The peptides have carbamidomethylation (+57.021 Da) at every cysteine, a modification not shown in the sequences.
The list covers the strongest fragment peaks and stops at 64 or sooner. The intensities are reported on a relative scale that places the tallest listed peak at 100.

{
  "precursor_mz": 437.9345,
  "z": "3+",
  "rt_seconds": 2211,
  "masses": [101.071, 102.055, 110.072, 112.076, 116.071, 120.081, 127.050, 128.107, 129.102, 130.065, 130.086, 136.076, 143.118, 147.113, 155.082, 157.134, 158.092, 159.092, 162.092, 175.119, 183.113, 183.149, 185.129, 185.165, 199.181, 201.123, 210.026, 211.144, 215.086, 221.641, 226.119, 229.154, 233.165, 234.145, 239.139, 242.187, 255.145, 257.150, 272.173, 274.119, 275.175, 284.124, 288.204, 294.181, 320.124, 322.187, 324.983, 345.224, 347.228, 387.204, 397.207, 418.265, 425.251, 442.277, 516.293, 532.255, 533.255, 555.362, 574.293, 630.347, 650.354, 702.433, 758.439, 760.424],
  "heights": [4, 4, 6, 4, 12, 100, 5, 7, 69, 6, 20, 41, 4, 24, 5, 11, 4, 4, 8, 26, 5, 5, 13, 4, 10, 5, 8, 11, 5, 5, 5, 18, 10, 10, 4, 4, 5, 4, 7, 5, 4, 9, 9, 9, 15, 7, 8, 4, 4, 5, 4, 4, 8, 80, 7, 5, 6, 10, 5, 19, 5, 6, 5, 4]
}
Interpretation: (ac)-TLALIKPDAISK - very high
Mods: acetylation on the N-terminus | Formula: C60H106N14O18 | Calculated monoisotopic mass: 1310.7810 Da | Mass error: +0.5 ppm | Intensity explained: 27% | Organism: Homo sapiens | Measured neutral mass: 1310.782 Da
Explained peaks: 116.071: a1, 129.102: y1-18, 130.086: y1-17, 147.113: y1, 201.123: y4-17^2, 229.154: a2, 234.145: y2, 239.139: b2-18, 257.150: b2, 347.228: y3, 418.265: y4, 630.347: y6, 758.439: y7

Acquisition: Taxon: Homo sapiens. Sample details: material: ejaculated spermatozoa. Digestion protease: trypsin. Tandem mass spectra were obtained by HCD.